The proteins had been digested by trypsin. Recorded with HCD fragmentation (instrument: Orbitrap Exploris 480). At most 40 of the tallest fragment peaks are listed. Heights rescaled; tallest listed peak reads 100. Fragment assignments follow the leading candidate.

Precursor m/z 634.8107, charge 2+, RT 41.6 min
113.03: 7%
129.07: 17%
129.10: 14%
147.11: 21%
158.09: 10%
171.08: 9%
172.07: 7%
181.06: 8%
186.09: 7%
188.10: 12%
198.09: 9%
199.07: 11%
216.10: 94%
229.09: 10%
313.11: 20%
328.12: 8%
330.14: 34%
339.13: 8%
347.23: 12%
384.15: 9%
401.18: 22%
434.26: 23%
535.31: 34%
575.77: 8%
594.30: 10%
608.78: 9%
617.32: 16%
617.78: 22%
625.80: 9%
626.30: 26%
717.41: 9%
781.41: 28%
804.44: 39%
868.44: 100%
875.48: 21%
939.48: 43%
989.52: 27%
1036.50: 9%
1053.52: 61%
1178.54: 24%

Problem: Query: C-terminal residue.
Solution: K = lysine.

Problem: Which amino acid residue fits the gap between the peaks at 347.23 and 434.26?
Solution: Gap: 87.03 | Match: serine (S) | Residue mass: 87.03

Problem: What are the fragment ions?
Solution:
147.11 → y1
347.23 → y3
434.26 → y4
535.31 → y5
781.41 → y7
868.44 → y8
939.48 → y9
1053.52 → y10
216.10 → b2
330.14 → b3
401.18 → b4
129.10 → y1-H2O
717.41 → y7-CH4SO
804.44 → y8-CH4SO
875.48 → y9-CH4SO
989.52 → y10-CH4SO
1036.50 → y10-NH3
575.77 → y11-NH3^2
198.09 → b2-H2O
199.07 → b2-NH3
313.11 → b3-NH3
384.15 → b4-NH3
188.10 → a2
625.80 → precursor-H2O^2
626.30 → precursor-NH3^2
158.09 → internal NA-CO
186.09 → internal NA
229.09 → internal NN

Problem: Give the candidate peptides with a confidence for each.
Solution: TNNASM(+15.99)VTSSLK [very strong, 99%]